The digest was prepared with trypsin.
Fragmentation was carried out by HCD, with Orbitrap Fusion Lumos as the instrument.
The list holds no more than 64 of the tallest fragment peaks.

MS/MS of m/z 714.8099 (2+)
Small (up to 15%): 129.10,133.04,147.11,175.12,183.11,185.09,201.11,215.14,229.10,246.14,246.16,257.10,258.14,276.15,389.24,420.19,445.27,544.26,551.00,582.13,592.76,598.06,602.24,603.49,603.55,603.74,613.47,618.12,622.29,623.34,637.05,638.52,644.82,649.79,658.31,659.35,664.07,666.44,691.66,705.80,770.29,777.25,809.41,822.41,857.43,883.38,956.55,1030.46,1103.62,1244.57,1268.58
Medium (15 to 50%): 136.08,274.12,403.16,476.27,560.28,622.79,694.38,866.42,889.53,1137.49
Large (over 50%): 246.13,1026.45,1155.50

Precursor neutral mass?
1427.605 Da, calculated as (m/z − 1.00728) × 2.

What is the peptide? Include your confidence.
C[Carbamidomethyl]LEC[Carbamidomethyl]GDAFSLEK
Confidence: very high, 99%

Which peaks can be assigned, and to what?
129.10 -> y1-H2O; 133.04 -> a1; 147.11 -> y1; 246.13 -> a2; 258.14 -> y2-H2O; 274.12 -> b2; 276.15 -> y2; 389.24 -> y3; 403.16 -> b3; 476.27 -> y4; 623.34 -> y5; 694.38 -> y6; 705.80 -> prec-H2O++; 809.41 -> y7; 866.42 -> y8; 1026.45 -> y9; 1137.49 -> y10-H2O; 1155.50 -> y10; 1268.58 -> y11

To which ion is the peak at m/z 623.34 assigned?
The ion y5 accounts for m/z 623.34: the last 5 residues (FSLEK), charge 1+.

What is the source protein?
Zinc finger protein 687 (ZNF687, Q8N1G0), residues 535 to 546.